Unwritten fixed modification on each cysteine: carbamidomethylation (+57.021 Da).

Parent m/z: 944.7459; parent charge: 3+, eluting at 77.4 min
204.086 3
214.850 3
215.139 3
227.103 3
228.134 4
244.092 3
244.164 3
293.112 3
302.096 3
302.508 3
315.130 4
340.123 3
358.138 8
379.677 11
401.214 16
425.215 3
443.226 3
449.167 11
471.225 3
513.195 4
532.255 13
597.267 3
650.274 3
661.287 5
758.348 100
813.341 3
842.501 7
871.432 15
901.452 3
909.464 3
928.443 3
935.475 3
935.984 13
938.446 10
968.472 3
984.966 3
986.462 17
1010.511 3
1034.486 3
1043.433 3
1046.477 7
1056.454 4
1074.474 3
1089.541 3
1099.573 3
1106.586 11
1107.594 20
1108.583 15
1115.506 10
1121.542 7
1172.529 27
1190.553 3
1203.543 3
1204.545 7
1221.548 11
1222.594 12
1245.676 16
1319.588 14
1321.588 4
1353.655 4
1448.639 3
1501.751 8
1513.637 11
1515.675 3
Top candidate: ENNITKDDGSFYEFGEDIPEMPER (very strong, 99%)
Mods: none
Chemical formula: C122H178N30O46S
Calculated mass: 2831.2232 Da
Error: -2.6 ppm
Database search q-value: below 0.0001
Species: Nasonia vitripennis
Order not fixed by the main ion series: E1-N2, T5-S10, P22-R24
Peak labels:
* 215.139 = internal IT
* 227.103 = internal PE
* 228.134 = internal NI
* 244.092 = b2
* 293.112 = internal YE
* 302.096 = internal GED
* 340.123 = b3-H2O
* 358.138 = b3
* 379.677 = y6 2+
* 401.214 = y3
* 443.226 = a4
* 449.167 = internal FGED
* 471.225 = b4
* 532.255 = y4
* 661.287 = y5
* 758.348 = y6
* 871.432 = y7
* 986.462 = y8
* 1046.477 = a10
* 1056.454 = b10-H2O
* 1074.474 = b10
* 1115.506 = y9
* 1172.529 = y10
* 1203.543 = b11-H2O
* 1221.548 = b11
* 1319.588 = y11
* 1448.639 = y12
* 1513.637 = b13

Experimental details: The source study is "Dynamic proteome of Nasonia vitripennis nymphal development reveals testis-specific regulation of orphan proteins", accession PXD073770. The sample was prepared from Nasonia vitripennis. Cleaved with trypsin. What were the spectra measured on? Q Exactive HF.